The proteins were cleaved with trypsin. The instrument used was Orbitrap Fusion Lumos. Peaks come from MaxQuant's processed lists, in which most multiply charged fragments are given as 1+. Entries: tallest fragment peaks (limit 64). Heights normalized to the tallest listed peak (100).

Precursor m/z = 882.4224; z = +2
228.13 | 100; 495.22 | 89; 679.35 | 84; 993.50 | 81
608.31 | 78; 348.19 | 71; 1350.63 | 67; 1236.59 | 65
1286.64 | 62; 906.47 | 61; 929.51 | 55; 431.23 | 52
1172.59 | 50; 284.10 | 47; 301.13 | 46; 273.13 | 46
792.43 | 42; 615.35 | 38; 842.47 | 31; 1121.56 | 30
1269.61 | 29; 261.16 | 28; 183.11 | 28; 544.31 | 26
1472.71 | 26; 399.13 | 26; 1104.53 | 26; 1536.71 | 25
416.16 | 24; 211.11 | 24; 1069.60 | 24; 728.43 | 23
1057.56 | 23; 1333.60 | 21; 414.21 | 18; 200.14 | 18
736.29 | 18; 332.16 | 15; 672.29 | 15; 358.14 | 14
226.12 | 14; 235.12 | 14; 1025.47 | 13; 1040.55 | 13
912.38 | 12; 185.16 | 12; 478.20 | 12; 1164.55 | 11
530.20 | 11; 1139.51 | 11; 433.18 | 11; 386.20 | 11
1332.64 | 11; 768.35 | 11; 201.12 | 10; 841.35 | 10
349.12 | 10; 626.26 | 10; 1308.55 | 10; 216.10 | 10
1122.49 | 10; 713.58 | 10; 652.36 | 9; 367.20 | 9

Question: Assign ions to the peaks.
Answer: 261.16 [y2 +NK], 348.19 [y3 +S], 495.22 [y4 +M[+15.9949]], 608.31 [y5 +L], 679.35 [y6 +A], 792.43 [y7 +L], 906.47 [y8 +N], 993.50 [y9 +S], 1121.56 [y10 +Q], 1236.59 [y11 +D], 1350.63 [y12 +N], 1536.71 [y13 +W], 228.13 [b2 +IN], 414.21 [b3 +W], 431.23 [y4-CH4SO], 478.20 [y4-NH3], 544.31 [y5-CH4SO], 615.35 [y6-CH4SO], 728.43 [y7-CH4SO], 842.47 [y8-CH4SO], 929.51 [y9-CH4SO], 1057.56 [y10-CH4SO], 1104.53 [y10-NH3], 1172.59 [y11-CH4SO], 1286.64 [y12-CH4SO], 1333.60 [y12-NH3], 1472.71 [y13-CH4SO], 211.11 [b2-NH3], 626.26 [b5-NH3], 841.35 [b7-NH3], 1139.51 [b10-NH3], 200.14 [a2], 216.10 [int(QS)], 273.13 [int(NW-CO)], 301.13 [int(NW)], 332.16 [int(ALM[+15.9949])], 349.12 [int(M[+15.9949]SN)], 358.14 [int(NDQ)], 386.20 [int(SNLA)], 416.16 [int(WND)], 530.20 [int(NWND)]

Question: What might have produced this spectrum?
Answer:
- INWNDQSNLALM[+15.9949]SNK | 0.99